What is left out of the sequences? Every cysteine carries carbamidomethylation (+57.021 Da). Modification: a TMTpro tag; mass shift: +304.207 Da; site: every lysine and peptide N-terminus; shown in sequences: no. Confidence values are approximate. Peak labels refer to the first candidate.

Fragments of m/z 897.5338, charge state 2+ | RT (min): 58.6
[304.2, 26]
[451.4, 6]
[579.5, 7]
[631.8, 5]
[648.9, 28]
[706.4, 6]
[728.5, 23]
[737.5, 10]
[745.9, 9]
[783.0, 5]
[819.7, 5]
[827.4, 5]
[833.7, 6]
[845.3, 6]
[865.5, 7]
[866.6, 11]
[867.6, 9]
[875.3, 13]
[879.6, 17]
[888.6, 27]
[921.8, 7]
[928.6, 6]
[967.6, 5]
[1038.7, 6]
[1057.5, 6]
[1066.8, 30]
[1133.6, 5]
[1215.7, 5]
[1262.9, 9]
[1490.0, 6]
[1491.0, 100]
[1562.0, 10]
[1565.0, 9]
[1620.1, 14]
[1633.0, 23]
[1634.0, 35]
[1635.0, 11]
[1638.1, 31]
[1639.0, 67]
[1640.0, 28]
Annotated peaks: 304.2 -> y2; 728.5 -> y6; 737.5 -> b1; 827.4 -> y7; 866.6 -> b2; 888.6 -> p-H2O++; 928.6 -> y8; 967.6 -> b3; 1038.7 -> a4; 1057.5 -> y9; 1066.8 -> b4; 1262.9 -> b6; 1491.0 -> b8; 1620.1 -> b9
Possible peptides: {"KETVPVLDER": 0.99}
Mods: only the fixed ones
Chemical formula: C67[13C]14H138N16[15N]4O24
Monoisotopic mass: 1793.0544 Da
Matched intensity: 43%
Cleavage: one end was not made by the enzyme
Order not fixed by the main ion series: P5-V6, L7-D8

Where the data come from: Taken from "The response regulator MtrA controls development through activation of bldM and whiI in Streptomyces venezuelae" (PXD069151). Sample from Streptomyces venezuelae. Experimental condition: strain: NRRL B-65442; material: mycelium from agar colonies; time: 5 days; mixed channels: wild type and mtrA deletion, each on MYM agar and R2YE agar; genome: NZ_CP018074.1. The protease here was trypsin. MS instrument: Orbitrap Eclipse | fragmentation: CID. Expect fragment mass errors of up to 0.5 m/z.